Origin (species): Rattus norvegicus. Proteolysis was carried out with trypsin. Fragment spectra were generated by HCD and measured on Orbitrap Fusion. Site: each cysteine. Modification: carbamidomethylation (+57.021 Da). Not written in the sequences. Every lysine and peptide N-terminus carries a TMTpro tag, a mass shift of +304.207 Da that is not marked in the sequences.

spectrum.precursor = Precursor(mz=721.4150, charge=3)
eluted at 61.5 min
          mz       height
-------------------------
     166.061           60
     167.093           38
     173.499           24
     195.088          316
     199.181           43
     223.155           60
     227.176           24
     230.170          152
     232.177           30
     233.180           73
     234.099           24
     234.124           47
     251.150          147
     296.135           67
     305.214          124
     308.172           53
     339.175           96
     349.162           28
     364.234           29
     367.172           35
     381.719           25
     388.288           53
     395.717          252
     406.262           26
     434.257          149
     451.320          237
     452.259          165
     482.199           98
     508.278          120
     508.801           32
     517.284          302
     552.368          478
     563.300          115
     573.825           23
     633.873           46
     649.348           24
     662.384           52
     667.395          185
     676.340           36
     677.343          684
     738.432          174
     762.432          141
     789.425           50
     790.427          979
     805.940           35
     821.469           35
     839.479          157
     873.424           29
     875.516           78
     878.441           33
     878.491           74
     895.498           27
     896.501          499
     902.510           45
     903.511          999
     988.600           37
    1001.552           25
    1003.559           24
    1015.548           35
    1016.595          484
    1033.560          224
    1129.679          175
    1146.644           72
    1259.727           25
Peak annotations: y1 +K 451.320; y2 +T 552.368; y3 +D 667.395; y4 +A 738.432; y5 +T 839.479; y6 +G 896.501; y7 +H 1033.560; y7²⁺ 517.284; y8 +I 1146.644; y8²⁺ 573.825; y9 +I 1259.727; b1 +E 434.257; b2 +E 563.300; b3 +N 677.343; b4 +L 790.427; b5 +L 903.511; b6 +I 1016.595; b7 +I 1129.679; b8²⁺ +H 633.873; b9²⁺ +G 662.384; b12²⁺ +TAD 805.940; y5-H2O 821.469; y6-H2O 878.491; y7-H2O 1015.548; y7-H2O²⁺ 508.278; a1 406.262; a3 649.348; a4 762.432; a5 875.516; a6 988.600; int. HG-CO 167.093; int. HG 195.088; int. LL-CO 199.181; int. IH-CO 223.155; int. LL 227.176; int. IH 251.150; int. HGT 296.135; int. IHG 308.172; int. IIH 364.234; int. HGTA 367.172; tag ion 305.214
ID: EENLLIIHGTADTK, very strong, 99%
Monoisotopic mass: 2161.2240 Da; Precursor error: -0.4 ppm; Bond coverage: 13 of 13; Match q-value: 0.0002; Organism: Rattus norvegicus; Observed mass: 2161.223 Da